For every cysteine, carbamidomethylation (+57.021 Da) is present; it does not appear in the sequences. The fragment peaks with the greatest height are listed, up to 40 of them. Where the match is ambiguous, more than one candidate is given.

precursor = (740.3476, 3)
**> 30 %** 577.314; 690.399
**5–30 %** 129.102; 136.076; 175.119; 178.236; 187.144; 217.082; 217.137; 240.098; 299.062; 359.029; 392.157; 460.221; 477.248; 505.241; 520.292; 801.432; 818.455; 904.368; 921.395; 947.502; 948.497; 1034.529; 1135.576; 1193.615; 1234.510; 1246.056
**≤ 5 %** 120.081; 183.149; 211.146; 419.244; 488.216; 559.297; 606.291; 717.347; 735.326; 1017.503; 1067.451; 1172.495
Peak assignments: 175.119 y1 | 419.244 y3 | 520.292 y4 | 577.314 y5 | 690.399 y6 | 818.455 y7 | 947.502 y8 | 1034.529 y9 | 1135.576 y10 | 392.157 b4 | 505.241 b5 | 606.291 b6 | 735.326 b7 | 921.395 b9 | 559.297 y5-H2O | 801.432 y7-NH3 | 1017.503 y9-NH3 | 488.216 b5-NH3 | 904.368 b9-NH3 | 477.248 a5 | 217.082 int. SE | 136.076 immonium Y | 948.497 y8 iso1
Proposed peptide: YGGNITEGEYTSEQIGTMLR
Probability: 99%
Chemical formula: C94H147N25O35S; Precursor error: -0.1 ppm; Intensity explained: 76%; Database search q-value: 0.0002; Residues whose order the peaks leave open: Y1-N4, G8-E9, M18-L19

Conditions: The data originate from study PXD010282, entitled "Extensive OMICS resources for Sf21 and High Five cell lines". Species in the dataset: Spodoptera frugiperda and Trichoplusia ni. Proteolysis was carried out with trypsin. Note that fragments of known charge are reported as if singly charged.